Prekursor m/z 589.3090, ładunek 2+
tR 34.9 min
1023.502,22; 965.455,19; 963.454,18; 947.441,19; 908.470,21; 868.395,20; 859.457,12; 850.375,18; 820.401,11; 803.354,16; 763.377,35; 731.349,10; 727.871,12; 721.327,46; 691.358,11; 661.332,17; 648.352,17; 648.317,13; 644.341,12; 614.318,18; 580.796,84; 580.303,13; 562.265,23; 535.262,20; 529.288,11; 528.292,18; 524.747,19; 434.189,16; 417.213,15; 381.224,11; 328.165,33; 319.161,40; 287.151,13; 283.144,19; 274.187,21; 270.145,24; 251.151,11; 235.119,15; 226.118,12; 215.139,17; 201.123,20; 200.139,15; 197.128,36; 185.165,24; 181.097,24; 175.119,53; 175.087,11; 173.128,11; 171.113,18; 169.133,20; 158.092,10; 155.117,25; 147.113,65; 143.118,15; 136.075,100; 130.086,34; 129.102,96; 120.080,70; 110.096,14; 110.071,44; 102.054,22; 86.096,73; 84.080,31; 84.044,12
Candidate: [+26.0157]-KDFITIDGDK
ID confidence: moderate, 80%
Fragment assignments: 84.080 [imm K-NH3]; 86.096 [imm L/I]; 120.080 [imm F]; 129.102 [y(1)-H2O]; 130.086 [y(1)-NH3]; 147.113 [y(1)]; 155.117 [b(1)]; 270.145 [b(2)]; 319.161 [y(3)]; 417.213 [b(3)]; 434.189 [y(4)]; 580.303 [parent-H2O(2+)]; 580.796 [parent-NH3(2+)]; 614.318 [b(5)-NH3]; 648.317 [y(6)]; 859.457 [b(7)]; 908.470 [y(8)]; 1023.502 [y(9)]

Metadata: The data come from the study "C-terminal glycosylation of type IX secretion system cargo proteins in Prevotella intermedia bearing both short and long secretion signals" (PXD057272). The sample was taken from Prevotella intermedia ATCC 25611 = DSM 20706. Sample conditions: strain: ATCC 25611; medium: brain-heart infusion and tryptic soy broth with hemin, vitamin K and cysteine; time: 24 h growth. The peptides result from digestion with trypsin. The data come from Orbitrap Fusion Lumos.